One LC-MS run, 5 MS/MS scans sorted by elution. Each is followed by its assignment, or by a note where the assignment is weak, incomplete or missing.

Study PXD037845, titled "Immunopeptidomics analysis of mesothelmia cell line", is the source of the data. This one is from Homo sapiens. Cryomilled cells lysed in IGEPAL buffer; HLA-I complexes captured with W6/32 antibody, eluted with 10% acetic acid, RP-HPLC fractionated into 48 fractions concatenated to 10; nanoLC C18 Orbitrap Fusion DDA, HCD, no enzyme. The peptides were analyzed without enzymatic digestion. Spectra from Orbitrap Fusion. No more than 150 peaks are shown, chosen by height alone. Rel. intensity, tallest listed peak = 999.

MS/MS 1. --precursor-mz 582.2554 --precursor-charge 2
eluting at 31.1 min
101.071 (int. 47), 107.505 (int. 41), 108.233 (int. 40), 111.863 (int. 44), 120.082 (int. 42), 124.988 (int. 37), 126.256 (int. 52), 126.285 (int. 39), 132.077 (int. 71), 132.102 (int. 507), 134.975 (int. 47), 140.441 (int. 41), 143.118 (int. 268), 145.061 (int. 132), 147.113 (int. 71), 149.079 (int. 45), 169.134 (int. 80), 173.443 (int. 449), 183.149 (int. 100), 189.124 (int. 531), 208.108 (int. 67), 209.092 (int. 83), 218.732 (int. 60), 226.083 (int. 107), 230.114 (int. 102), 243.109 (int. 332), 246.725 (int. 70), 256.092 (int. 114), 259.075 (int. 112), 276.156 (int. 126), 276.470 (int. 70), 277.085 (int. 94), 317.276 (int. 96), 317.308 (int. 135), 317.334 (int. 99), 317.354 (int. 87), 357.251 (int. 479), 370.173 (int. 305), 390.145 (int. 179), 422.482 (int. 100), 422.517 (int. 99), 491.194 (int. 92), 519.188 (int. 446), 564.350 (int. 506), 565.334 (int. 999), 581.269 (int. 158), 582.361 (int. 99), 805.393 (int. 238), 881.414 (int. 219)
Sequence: NQM[Oxidation]EPSGQSGL
Chance of being right: 0.98
Also possible: nothing close
Modifications: oxidation on M3
Intensity explained: 32%
From protein: Pecanex-like protein 1 (PCNX1, Q96RV3)
Peaks accounted for:
Q immonium: 101.071
y1: 132.102
y2: 189.124
b2-NH3: 226.083
b2: 243.109
y3: 276.156
internal PSGQ: 370.173
b3: 390.145
a4: 491.194
b4: 519.188

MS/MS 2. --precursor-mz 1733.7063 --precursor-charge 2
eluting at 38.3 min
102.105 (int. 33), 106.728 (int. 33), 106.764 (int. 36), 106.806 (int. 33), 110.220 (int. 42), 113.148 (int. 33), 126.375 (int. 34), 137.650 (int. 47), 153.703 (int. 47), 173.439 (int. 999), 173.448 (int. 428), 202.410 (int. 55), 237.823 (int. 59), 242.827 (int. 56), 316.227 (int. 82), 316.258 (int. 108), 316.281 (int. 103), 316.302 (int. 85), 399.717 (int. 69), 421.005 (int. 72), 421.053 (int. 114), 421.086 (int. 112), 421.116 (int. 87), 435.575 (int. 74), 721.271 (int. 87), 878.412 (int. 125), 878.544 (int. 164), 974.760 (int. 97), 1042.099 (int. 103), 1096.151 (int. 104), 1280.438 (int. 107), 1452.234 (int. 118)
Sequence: no peptide assigned

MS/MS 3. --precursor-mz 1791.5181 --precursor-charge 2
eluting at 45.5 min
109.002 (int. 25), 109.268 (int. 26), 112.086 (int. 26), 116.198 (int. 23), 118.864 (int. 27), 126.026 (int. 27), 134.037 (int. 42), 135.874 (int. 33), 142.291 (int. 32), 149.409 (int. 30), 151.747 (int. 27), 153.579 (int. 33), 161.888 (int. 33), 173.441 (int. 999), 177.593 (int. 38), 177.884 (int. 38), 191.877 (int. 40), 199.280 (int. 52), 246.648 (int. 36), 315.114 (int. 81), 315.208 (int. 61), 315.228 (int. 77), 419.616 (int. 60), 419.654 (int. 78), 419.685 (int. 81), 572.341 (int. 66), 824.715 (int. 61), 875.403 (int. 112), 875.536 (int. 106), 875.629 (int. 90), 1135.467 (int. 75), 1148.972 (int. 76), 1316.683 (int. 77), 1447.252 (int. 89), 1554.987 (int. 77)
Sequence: no confident match

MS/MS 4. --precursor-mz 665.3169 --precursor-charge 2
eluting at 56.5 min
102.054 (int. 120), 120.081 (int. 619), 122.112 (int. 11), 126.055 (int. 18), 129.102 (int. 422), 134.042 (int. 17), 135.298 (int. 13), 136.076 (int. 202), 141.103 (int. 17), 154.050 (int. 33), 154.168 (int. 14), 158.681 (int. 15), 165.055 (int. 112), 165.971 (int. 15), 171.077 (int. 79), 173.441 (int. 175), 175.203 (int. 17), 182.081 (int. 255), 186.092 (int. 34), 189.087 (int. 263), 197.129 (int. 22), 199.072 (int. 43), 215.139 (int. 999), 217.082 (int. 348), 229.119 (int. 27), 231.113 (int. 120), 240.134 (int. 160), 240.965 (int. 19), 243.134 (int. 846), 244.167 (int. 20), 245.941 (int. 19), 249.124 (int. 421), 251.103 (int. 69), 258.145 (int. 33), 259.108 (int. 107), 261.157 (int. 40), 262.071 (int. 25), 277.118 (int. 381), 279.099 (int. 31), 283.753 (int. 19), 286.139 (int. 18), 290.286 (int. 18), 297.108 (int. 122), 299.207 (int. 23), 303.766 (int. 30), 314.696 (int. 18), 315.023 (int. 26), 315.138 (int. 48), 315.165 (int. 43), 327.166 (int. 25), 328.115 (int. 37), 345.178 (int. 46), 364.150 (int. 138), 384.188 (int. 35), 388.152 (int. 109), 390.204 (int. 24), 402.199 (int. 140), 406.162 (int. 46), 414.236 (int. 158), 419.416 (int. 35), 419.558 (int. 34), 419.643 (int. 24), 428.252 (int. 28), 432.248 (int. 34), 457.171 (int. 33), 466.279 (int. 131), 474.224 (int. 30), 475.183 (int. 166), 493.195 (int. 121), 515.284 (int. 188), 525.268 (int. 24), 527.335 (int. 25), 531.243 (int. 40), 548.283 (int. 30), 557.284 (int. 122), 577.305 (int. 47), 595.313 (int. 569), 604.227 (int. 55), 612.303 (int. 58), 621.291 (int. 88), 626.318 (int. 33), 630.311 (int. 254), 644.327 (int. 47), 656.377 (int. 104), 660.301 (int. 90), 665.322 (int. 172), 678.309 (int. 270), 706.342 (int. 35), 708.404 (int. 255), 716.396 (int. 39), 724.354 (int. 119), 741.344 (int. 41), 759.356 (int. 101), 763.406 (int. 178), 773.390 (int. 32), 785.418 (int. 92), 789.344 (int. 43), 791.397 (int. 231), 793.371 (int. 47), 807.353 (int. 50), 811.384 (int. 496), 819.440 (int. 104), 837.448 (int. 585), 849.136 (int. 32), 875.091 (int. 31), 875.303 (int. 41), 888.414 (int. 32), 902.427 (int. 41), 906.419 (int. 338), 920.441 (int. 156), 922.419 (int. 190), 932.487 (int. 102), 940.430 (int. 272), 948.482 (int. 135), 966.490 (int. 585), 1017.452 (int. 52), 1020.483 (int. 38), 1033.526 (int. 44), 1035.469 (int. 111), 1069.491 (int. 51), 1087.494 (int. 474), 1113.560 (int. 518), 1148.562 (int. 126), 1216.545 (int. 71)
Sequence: IEFESEKGLDY
Chance of being right: 0.99
Also possible: nothing close
Modifications: none
Intensity explained: 41%
From protein: E3 ubiquitin-protein ligase NEDD4-like (NEDD4L, Q96PU5)
Peaks accounted for:
F immonium: 120.081
Y immonium: 136.076
y1: 182.081
a2: 215.139
b2: 243.134
y2-H2O: 279.099
internal GLD: 286.139
y2: 297.108
internal KGL: 299.207
internal EKG: 315.165
internal SEK-H2O: 327.166
internal SEK: 345.178
internal EFE-H2O: 388.152
b3: 390.204
internal SEKG: 402.199
internal EFE: 406.162
internal KGLD: 414.236
internal EKGL: 428.252
internal ESEK: 474.224
y5-H2O: 577.305
y5: 595.313
y6-H2O: 706.342
y6: 724.354
y7-H2O: 793.371
y7: 811.384
b8-H2O: 902.427
b8: 920.441
y8-H2O: 922.419
y8: 940.430
b9: 1033.526
y9-H2O: 1069.491
y9: 1087.494
b10: 1148.562
y10: 1216.545
Apparently also in the isolation window: SEFEELERKY (2+, m/z 665.32): b2 217.082, b3 364.150, y3 466.279, b4 493.195, y5 708.404, y6 837.448, y7 966.490, y8 1113.560

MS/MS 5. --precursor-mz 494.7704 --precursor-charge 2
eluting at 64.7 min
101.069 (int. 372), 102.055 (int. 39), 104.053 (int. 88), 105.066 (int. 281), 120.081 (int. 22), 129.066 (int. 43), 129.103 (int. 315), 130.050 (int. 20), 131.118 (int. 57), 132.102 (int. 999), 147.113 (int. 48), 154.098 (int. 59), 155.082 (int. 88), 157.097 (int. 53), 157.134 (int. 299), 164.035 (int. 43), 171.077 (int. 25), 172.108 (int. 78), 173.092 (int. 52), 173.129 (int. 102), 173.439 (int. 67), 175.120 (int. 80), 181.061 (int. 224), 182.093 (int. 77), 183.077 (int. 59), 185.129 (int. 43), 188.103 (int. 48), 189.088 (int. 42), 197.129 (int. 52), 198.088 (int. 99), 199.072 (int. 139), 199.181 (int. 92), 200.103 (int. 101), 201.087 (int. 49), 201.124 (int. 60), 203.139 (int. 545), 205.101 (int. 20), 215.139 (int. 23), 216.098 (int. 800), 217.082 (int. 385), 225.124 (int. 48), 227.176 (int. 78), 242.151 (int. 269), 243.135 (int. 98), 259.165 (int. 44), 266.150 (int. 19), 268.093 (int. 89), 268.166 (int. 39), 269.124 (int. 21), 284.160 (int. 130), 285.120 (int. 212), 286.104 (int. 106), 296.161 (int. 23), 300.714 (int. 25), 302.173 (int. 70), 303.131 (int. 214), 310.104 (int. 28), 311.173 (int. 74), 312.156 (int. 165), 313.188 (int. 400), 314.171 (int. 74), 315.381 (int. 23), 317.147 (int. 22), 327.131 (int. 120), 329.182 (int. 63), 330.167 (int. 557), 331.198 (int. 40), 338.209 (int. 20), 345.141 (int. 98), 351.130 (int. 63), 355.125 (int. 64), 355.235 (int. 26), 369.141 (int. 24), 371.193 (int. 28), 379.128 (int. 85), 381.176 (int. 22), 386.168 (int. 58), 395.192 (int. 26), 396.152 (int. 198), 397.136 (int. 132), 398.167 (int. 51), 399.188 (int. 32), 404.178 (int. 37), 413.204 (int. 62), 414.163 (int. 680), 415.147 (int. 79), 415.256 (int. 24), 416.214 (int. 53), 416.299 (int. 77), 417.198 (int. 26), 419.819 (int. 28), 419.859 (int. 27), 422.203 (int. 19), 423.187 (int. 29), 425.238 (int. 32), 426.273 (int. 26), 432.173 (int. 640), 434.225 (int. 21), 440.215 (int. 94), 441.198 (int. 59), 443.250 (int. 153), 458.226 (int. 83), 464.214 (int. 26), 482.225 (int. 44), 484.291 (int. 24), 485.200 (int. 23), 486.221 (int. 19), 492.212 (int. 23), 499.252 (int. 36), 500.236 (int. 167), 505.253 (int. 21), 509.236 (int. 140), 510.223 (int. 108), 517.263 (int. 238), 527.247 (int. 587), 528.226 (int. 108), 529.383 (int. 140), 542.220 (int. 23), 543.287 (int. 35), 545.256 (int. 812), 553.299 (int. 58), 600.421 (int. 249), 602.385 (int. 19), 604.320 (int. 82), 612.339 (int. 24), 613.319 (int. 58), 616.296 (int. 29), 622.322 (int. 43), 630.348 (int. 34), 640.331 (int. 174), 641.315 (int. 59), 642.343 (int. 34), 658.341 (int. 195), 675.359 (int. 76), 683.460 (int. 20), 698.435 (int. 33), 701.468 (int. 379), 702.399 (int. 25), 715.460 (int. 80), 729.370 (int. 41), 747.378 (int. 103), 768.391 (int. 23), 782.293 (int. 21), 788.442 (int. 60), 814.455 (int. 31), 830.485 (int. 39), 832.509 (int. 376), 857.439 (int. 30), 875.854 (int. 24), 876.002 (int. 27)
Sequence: no confident match